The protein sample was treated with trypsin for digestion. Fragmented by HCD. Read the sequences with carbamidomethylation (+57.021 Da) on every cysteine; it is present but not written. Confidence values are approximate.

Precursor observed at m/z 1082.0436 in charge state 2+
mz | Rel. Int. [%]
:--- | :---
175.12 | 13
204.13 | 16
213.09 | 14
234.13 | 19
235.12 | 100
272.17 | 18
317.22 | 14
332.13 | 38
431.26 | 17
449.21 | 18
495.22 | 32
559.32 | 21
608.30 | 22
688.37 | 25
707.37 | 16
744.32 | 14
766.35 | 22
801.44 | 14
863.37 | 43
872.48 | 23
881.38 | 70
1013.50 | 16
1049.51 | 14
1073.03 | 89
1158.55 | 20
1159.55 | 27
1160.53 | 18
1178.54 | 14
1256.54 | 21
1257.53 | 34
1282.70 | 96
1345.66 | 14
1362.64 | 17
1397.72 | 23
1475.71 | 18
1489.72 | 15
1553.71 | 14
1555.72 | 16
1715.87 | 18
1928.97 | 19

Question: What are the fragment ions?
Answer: y2 +GK = 204.13 | y3 +L = 317.22 | y4 +N = 431.26 | y5 +Q = 559.32 | y6 +E = 688.37 | y7 +I = 801.44 | y8 +A = 872.48 | y12 = 1282.70 | y13 +D = 1397.72 | y18 = 1928.97 | y19++ +P = 1013.50 | b2 +HP = 235.12 | b4 +DV = 449.21 | b7 +SMV = 766.35 | b8 +D = 881.38 | b13 = 1362.64 | b14 +I = 1475.71 | b3-H2O = 332.13 | b8-H2O = 863.37 | parent-H2O++ = 1073.03 | internal PD = 213.09

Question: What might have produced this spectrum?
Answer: HPDVSMVDPEALAIEQNLGK
ID confidence: 0.99

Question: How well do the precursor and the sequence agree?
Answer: Error in ppm: +2.3 (calculated m/z 1082.0412).